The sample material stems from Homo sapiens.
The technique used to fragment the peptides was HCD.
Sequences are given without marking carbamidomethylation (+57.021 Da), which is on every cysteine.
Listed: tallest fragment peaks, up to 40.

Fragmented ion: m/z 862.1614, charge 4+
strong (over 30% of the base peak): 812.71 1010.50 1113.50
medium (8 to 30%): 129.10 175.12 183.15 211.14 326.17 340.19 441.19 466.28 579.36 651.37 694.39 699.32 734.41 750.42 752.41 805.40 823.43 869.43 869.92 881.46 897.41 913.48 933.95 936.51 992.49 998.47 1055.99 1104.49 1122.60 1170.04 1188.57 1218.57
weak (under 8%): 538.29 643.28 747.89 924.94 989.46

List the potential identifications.
#1 IPTPLETEEPIDDEEQDDEKWLEDIYKR (confidence 0.98)

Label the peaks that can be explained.
  175.12 y1
  183.15 a2
  211.14 b2
  326.17 internal-PID
  340.19 internal-PLE
  466.28 y3
  538.29 internal-PTPLE
  579.36 y4
  651.37 b6
  694.39 y5
  699.32 internal-PLETEE
  734.41 b7-H2O
  747.89 y11^2+
  752.41 b7
  805.40 y12^2+
  812.71 y19^3+
  823.43 y6
  869.43 y13^2+
  881.46 b8
  924.94 y14-H2O^2+
  933.95 y14^2+
  936.51 y7
  989.46 y15-H2O^2+
  992.49 b9-H2O
  998.47 y15^2+
  1010.50 b9
  1055.99 y16^2+
  1104.49 y17-H2O^2+
  1113.50 y17^2+
  1122.60 y8
  1170.04 y18^2+
  1218.57 y19^2+

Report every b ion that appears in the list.
b2, b6, b7, b8 and b9.

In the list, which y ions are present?
y1, y3, y4, y5, y6, y7, y8, y11, y12, y13, y14, y15, y16, y17, y18 and y19.

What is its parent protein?
Uronyl 2-sulfotransferase (UST, Q9Y2C2), residues 379 to 406.